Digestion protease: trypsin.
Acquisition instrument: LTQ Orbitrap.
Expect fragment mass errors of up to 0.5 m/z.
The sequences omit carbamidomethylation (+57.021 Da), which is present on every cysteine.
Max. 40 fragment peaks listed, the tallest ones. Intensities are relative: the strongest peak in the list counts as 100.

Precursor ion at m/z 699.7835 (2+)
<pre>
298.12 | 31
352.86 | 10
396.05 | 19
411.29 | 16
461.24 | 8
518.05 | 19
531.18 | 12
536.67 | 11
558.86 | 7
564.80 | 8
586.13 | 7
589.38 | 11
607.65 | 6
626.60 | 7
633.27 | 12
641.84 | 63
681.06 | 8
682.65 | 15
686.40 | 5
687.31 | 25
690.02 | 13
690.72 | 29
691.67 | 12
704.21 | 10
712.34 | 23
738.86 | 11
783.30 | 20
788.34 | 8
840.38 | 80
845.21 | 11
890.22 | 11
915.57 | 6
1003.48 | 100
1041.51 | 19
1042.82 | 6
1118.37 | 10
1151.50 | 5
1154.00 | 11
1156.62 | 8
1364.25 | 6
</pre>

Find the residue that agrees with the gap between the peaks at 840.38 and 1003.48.
Gap: 163.10 | Match: tyrosine (Y) | Residue mass: 163.06

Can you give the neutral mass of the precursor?
The neutral mass is 1397.552 Da, from (m/z − 1.00728) × 2.

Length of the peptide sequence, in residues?
11 residues.

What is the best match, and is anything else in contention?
{"S[+79.9663]LDYGADWYTK": "99%"}

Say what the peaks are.
y(8) 1003.48
y(7) 840.38
b(3)-H3PO4 298.12
precursor-H2O++ 690.72
b(6) 687.31
y(5) 712.34
y(6) 783.30
b(3) 396.05
b(5)-H3PO4 518.05
y(3) 411.29
a(4) 531.18
b(6)-H3PO4 589.38
b(8)-H3PO4 890.22
b(7)-H3PO4 704.21
y(9) 1118.37
b(4)-H3PO4 461.24
b(9) 1151.50

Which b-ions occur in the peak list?
b3, b6 and b9.

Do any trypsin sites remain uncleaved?
Count: 0.